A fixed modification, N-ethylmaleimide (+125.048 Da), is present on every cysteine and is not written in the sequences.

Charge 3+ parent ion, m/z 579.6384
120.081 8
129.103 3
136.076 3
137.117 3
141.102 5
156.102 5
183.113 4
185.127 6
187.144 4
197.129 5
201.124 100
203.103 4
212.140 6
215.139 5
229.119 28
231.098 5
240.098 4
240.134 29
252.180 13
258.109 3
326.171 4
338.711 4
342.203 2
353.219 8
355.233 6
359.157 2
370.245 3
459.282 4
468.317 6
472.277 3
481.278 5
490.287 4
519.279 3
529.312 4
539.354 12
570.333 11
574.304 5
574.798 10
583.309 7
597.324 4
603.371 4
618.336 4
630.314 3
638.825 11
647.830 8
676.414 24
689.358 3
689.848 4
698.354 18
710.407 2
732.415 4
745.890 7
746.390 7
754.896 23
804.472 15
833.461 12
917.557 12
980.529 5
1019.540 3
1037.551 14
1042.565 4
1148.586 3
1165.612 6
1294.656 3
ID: DILTEQGFTEIHTPK[Label:13C(6)15N(2)] (99%)
Modified residues: a heavy SILAC label on K15
Chemical formula: C71[13C]6H121N17[15N]2O26
Calculated monoisotopic mass: 1735.8872 Da
Bond coverage: 11 of 14
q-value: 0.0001
Organism: Drosophila melanogaster
Measured neutral mass: 1735.893 Da
Order not shown by the fragments: D1-I2, H12-T13, P14-K15
Fragment assignments:
mz,ion
201.124,a2
229.119,b2
754.896,y13++
698.354,y12++
1037.551,y9
252.180,y2
833.461,y7
638.825,y11-H2O++
574.798,y10-NH3++
120.081,imm. F
647.830,y11++
746.390,y13-NH3++
745.890,y13-H2O++
583.309,y10++
1165.612,y10
215.139,internal-LT
197.129,internal-LT-H2O
574.304,y10-H2O++
980.529,y8
231.098,internal-TE
490.287,y4
187.144,internal-LT-CO
203.103,internal-TE-CO
732.415,y6
603.371,y5
240.098,internal-EQ-H2O
137.117,y1-H2O
519.279,y9++
1148.586,y10-NH3
1019.540,y9-H2O
1294.656,y11
472.277,y4-H2O
258.109,internal-EQ
342.203,b3
359.157,internal-TEQ

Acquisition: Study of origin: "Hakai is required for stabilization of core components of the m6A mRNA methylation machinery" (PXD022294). The sample was prepared from Drosophila melanogaster. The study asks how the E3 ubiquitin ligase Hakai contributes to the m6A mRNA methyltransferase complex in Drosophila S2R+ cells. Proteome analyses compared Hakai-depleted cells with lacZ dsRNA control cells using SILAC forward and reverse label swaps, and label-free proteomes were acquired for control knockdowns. Conditions of this sample: strain: S2R+; material: cells; silac mix: Hakai knockdown (heavy) vs lacZ control knockdown (light), forward. Cleavage enzyme: trypsin. Setup: Q Exactive Plus, HCD.